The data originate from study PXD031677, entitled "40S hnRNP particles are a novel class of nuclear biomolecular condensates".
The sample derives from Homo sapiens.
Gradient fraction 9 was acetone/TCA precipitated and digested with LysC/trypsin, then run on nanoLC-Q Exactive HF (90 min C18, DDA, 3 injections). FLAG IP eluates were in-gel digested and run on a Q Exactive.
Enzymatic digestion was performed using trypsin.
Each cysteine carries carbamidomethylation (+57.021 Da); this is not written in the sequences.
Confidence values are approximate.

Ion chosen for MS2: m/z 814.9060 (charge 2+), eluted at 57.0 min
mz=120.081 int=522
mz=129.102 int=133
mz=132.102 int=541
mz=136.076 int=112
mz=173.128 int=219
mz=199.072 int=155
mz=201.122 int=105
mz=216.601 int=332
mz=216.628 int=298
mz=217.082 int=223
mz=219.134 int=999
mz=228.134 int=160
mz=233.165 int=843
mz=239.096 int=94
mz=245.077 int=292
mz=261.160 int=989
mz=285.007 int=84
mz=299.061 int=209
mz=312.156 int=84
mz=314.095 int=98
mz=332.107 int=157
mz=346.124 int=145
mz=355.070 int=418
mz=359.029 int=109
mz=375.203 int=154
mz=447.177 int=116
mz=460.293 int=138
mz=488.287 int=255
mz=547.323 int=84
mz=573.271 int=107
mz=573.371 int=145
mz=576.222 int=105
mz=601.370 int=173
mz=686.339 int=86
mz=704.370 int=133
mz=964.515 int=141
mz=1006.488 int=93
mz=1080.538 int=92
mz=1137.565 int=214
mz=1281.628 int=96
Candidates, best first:
1. LFIGGLSFETTDESL | 99%
Elemental formula: C74H113N15O26
Monoisotopic mass: 1627.7981 Da
Mass error: -0.4 ppm
Neutral mass: 1627.797 Da
Order not fixed by the main ion series: L1-F2, I3-G5, S7-E9, T10-D12
Assigned peaks: Imm-F 120.081, y1 132.102, internal TD-H2O 199.072, y2-H2O 201.122, internal TD 217.082, y2 219.134, internal IGG 228.134, a2 233.165, internal DE 245.077, b2 261.160, internal DES 332.107, internal TDE 346.124, internal FIGG 375.203, a5 460.293, b5 488.287, b6 601.370, b9 964.515, b12 1281.628